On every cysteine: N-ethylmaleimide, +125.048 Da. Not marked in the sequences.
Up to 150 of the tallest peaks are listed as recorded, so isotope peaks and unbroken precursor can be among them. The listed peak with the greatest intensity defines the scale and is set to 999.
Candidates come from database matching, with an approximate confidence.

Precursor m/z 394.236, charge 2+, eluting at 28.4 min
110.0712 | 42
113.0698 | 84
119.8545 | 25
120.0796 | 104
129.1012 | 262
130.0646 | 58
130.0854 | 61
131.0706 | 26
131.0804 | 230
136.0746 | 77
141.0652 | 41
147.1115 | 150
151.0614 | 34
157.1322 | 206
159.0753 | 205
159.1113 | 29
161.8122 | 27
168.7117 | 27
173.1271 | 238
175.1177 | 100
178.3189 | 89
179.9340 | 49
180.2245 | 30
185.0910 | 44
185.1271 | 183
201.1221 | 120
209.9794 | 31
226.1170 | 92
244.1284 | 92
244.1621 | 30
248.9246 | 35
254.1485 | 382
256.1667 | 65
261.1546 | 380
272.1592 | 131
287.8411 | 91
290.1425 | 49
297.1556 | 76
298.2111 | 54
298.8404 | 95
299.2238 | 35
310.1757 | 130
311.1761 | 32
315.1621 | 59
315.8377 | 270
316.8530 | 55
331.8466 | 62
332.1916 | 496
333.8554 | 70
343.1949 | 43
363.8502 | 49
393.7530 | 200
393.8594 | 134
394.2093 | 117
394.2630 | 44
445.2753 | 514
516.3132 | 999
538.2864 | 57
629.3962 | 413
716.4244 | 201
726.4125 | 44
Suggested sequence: ASLAIANK 99%
Modified residues: none
Calculated mass: 786.4600 Da
Intensity explained: 68%
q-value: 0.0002
Peak annotations:
m/z 129.1012: y(1)-18
m/z 130.0854: y(1)-17
m/z 131.0804: a(2)
m/z 141.0652: b(2)-18
m/z 147.1115: y(1)
m/z 157.1322: int(LA-28)
m/z 159.0753: b(2)
m/z 173.1271: int(SL-28)
m/z 185.1271: int(LA)
m/z 201.1221: int(SL)
m/z 244.1284: y(2)-17
m/z 244.1621: a(3)
m/z 254.1485: b(3)-18
m/z 256.1667: int(AIA)
m/z 261.1546: y(2)
m/z 272.1592: b(3)
m/z 298.2111: int(LAI)
m/z 315.1621: y(3)-17
m/z 332.1916: y(3)
m/z 343.1949: b(4)
m/z 445.2753: y(4)
m/z 516.3132: y(5)
m/z 629.3962: y(6)
m/z 716.4244: y(7)

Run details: The study's record names Yarrowia lipolytica and Rhodotorula toruloides. Sample details: strain: IFO0880; material: cells; method: label-free data-dependent acquisition, Orbitrap Fusion Lumos. The protease here was trypsin. Fragment ions were generated by HCD.